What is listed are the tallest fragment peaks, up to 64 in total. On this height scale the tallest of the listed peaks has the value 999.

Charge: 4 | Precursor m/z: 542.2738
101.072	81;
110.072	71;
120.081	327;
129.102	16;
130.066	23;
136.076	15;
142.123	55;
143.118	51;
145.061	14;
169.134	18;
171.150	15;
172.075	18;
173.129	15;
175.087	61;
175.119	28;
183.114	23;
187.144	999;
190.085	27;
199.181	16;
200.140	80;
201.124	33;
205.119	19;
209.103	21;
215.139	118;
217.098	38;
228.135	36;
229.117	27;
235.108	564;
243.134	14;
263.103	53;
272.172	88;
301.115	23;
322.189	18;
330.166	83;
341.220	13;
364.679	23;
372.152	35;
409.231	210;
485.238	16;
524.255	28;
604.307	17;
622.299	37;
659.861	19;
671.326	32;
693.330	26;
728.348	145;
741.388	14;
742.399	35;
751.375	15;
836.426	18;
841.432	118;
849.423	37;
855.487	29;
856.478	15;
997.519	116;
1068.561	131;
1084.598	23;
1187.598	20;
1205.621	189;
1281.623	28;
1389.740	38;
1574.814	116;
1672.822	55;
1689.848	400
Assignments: 175.119 y1 +R | 272.172 y2 +P | 409.231 y3 +H | 205.119 y3^2 | 524.255 y4 +D | 671.326 y5 +F | 728.348 y6 +G | 364.679 y6^2 | 841.432 y7 +L | 997.519 y9 +GV | 1068.561 y10 +A | 1205.621 y11 +H | 659.861 y12^2 +L | 1389.740 y13 +A | 1574.814 y15 +GQ | 1689.848 y16 +N(deam) | 215.139 b2 +TI | 330.166 b3 +D | 1187.598 y11-H2O | 1672.822 y16-NH3 | 836.426 y16-H2O^2 | 187.144 a2 | 201.124 int ID-CO | 209.103 int HA | 228.135 int AGV | 229.117 int ID | 235.108 int DF-CO | 263.103 int DF | 301.115 int N(deam)GQ | 322.189 int ALH | 341.220 int AGVL | 372.152 int N(deam)GQA | 101.072 Imm-Q | 110.072 Imm-H | 120.081 Imm-F
Sequence: TIDFN(deam)GQALHAGVLGFDHPR
Match confidence: probable
Alternative assignments: n/a
Mods: deamidation on N5
Elemental formula: C97H144N28O29
Monoisotopic mass: 2165.0654 Da
Precursor error: +0.3 ppm
Cleavages seen: 16 of 19
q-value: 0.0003
Protein: Uncharacterized RNA pseudouridine synthase YlyB (ylyB, Q45480)
Position in protein: 258-277
Precursor neutral mass: 2165.066 Da
Residues the ladder does not order: T1-I2, G6-Q7, G12-V13

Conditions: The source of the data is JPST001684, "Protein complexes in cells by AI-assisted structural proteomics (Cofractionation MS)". The material is from Bacillus subtilis subsp. subtilis str. 168. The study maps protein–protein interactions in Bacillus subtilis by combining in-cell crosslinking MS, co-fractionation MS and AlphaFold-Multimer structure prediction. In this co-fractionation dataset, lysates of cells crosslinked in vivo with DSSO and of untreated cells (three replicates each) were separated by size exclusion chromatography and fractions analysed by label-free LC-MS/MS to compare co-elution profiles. Sample conditions: strain: 168. The proteins were cleaved with trypsin. MS used: Q Exactive.